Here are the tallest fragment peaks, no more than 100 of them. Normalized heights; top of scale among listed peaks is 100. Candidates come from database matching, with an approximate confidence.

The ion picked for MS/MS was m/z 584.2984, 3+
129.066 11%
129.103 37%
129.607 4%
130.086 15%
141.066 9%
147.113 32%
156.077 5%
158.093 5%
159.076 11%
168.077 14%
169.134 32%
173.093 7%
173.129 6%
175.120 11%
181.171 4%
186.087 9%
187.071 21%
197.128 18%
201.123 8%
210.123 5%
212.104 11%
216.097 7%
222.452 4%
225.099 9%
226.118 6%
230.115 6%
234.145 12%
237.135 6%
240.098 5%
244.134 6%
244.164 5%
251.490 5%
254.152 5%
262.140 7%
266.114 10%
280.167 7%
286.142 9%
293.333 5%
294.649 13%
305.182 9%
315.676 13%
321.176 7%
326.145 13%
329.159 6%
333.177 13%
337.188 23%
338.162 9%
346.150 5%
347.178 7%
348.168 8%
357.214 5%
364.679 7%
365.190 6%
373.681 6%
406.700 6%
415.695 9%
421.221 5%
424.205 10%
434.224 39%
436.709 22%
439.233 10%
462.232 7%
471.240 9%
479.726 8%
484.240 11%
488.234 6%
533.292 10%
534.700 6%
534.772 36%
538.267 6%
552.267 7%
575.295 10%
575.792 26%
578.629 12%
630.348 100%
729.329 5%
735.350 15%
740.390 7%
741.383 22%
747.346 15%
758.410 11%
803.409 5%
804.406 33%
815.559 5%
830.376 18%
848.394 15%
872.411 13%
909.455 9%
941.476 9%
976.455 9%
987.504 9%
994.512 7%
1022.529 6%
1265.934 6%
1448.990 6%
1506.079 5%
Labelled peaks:
mz,ion
147.113,y1
262.140,y2
333.177,y3
434.224,y4
533.292,y5
630.348,y6
315.676,y6 2+
758.410,y7
987.504,y9
186.087,b2
129.103,y1-H2O
130.086,y1-NH3
740.390,y7-H2O
741.383,y7-NH3
168.077,b2-H2O
266.114,b3-NH3
294.649,b6-H2O 2+
338.162,b7-H2O 2+
747.346,b8-NH3
373.681,b8-H2O 2+
848.394,b9-NH3
424.205,b9-H2O 2+
976.455,b10-NH3
488.234,b10-H2O 2+
552.267,b11-H2O 2+
158.093,a2
254.152,internal-GPV
421.221,internal-PVSH
484.240,internal-PVTAD
Match: QGPVSHSATQQPVTADK
Estimated probability: 99%
Competing matches: none in contention
PTMs: none
Molecular formula: C73H119N23O27
Theoretical neutral mass: 1749.8646 Da
Matched intensity: 41%
Bond coverage: 9 of 16
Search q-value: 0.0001
Source protein: WW domain-containing adapter protein with coiled-coil (Wac, Q924H7)
Precursor neutral mass: 1749.873 Da
Residues whose order the peaks leave open: Q1-G2, P3-A8, T9-Q10

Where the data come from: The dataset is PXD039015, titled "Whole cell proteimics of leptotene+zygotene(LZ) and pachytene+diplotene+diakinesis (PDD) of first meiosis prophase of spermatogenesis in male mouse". The sample material stems from Mus musculus. Peptides were produced with trypsin as the protease. Tandem mass spectra were obtained on Q Exactive Plus by means of HCD fragmentation.